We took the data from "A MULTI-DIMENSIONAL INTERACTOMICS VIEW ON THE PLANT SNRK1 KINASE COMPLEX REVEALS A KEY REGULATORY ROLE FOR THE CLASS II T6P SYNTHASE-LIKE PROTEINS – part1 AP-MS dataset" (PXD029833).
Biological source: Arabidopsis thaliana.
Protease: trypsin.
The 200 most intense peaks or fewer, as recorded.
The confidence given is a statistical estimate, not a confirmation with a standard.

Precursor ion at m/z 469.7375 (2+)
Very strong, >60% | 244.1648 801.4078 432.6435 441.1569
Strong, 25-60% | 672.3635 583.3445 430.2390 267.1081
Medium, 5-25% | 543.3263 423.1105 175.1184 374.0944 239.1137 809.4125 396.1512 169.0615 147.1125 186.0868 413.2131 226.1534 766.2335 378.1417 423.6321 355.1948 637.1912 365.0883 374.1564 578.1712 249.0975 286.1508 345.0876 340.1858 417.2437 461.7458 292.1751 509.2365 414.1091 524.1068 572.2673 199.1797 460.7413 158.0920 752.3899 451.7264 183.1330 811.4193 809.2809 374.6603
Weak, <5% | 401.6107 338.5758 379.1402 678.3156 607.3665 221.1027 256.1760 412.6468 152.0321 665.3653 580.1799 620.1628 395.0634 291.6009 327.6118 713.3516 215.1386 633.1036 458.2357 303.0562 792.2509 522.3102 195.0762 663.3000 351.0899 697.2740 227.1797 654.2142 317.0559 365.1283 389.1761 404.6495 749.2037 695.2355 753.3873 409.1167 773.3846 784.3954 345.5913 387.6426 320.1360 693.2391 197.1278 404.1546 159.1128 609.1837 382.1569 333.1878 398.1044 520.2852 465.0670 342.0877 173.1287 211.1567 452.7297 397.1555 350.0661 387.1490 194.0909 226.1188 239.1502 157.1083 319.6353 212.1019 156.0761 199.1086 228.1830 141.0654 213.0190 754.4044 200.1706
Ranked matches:
1. HEELPGTR 99%
Modifications: none
Molecular formula: C39H63N13O14
Theoretical neutral mass: 937.4617 Da
Bonds covered: 7 of 7
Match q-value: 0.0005
Residues whose order the peaks leave open: none
Marked peaks:
- y1-18, 157.1083
- y1-17, 158.0920
- y1, 175.1184
- a2, 239.1137
- b2-18, 249.0975
- b2, 267.1081
- y3, 333.1878
- internal-ELP, 340.1858
- b3-18, 378.1417
- b3, 396.1512
- b3 M+1, 397.1555
- y4-17, 413.2131
- y4, 430.2390
- b4, 509.2365
- y5, 543.3263
- b6, 663.3000
- y6, 672.3635
- y7, 801.4078